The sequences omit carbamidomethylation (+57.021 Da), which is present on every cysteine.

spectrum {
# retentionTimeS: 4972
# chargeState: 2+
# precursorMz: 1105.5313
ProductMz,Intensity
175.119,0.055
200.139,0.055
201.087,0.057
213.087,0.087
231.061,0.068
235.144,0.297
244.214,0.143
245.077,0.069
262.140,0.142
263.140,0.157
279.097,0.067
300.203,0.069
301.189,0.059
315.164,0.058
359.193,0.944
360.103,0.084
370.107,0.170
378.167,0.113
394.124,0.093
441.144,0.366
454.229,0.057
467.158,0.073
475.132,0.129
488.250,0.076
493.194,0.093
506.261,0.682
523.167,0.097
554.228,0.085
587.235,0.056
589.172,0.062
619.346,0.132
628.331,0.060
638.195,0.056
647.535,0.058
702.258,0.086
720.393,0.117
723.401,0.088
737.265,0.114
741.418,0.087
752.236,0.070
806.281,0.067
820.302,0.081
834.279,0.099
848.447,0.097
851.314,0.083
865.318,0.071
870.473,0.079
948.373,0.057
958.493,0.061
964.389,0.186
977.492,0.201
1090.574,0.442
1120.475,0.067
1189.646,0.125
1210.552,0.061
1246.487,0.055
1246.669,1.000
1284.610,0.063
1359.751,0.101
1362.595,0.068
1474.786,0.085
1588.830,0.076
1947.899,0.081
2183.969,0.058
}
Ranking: {"VYDDEDNIGVLEQTIFPDK": "near certain, 99%"}
Formula: C98H148N22O36 | Precursor mass error: +2.4 ppm | Organism: Entamoeba histolytica | Neutral mass: 2209.048 Da
Fragment assignments: 213.087 [int(PD)]; 231.061 [int(DD)]; 235.144 [a2]; 245.077 [int(DE)]; 262.140 [y2]; 263.140 [b2]; 279.097 [int(YD)]; 359.193 [y3]; 360.103 [int(DDE)]; 378.167 [b3]; 394.124 [int(YDD)]; 475.132 [int(DDED)]; 488.250 [y4-H2O]; 493.194 [b4]; 506.261 [y4]; 523.167 [int(YDDE)]; 619.346 [y5]; 720.393 [y6]; 737.265 [b6]; 834.279 [b7-NH3]; 848.447 [y7]; 851.314 [b7]; 964.389 [b8]; 977.492 [y8]; 1090.574 [y9]; 1120.475 [b10]; 1189.646 [y10]; 1246.669 [y11]; 1359.751 [y12]; 1362.595 [b12]; 1588.830 [y14]; 1947.899 [y17]

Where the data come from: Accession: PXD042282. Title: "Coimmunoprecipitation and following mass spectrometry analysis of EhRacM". Species: Entamoeba histolytica HM-1:IMSS. Sample conditions: strain: HM-1:IMSS; material: trophozoites; genotype: HA-EhRacM overexpression; treatment: DSP crosslinking; medium: BIS medium; extract: anti-HA co-immunoprecipitation eluate. Proteolysis was carried out with trypsin. The spectra were recorded on Orbitrap Fusion Lumos.